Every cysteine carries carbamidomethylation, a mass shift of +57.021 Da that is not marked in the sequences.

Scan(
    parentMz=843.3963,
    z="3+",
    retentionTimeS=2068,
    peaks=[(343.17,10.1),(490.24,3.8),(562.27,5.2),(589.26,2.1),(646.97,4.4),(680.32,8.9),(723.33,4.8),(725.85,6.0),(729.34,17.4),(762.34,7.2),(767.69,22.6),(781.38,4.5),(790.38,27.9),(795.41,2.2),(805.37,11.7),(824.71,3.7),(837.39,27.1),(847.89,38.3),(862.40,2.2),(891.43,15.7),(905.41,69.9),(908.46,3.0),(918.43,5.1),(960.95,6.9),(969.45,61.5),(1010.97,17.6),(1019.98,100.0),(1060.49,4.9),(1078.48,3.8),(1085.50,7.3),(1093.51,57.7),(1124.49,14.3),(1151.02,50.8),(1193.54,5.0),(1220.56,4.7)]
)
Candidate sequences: {"GGLDFTKDDENVNSQPFM(ox)RWR": "confident, 98%"}
Modified residues: oxidation on M18 | Monoisotopic mass: 2527.1550 Da | Mass error: +4.8 ppm | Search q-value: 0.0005 | Protein match: Ribulose bisphosphate carboxylase large chain (rbcL, O03042) | Position in protein: 195-215 | Neutral mass: 2527.167 Da
Peaks accounted for:
- 908.46: y6
- 725.85: y11²⁺
- 790.38: y12²⁺
- 847.89: y13²⁺
- 905.41: y14²⁺
- 969.45: y15²⁺
- 1019.98: y16²⁺
- 1093.51: y17²⁺
- 1151.02: y18²⁺
- 767.69: y18³⁺
- 490.24: b5
- 1078.48: b10
- 891.43: y6-NH3
- 1220.56: y9-NH3
- 781.38: y12-H2O²⁺
- 960.95: y15-NH3²⁺
- 1010.97: y16-H2O²⁺
- 837.39: parent-H2O³⁺

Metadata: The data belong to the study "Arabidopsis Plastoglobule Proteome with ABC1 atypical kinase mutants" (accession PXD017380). The sample was prepared from Arabidopsis thaliana. Proteolysis was carried out with trypsin. The peptides were measured on Q Exactive.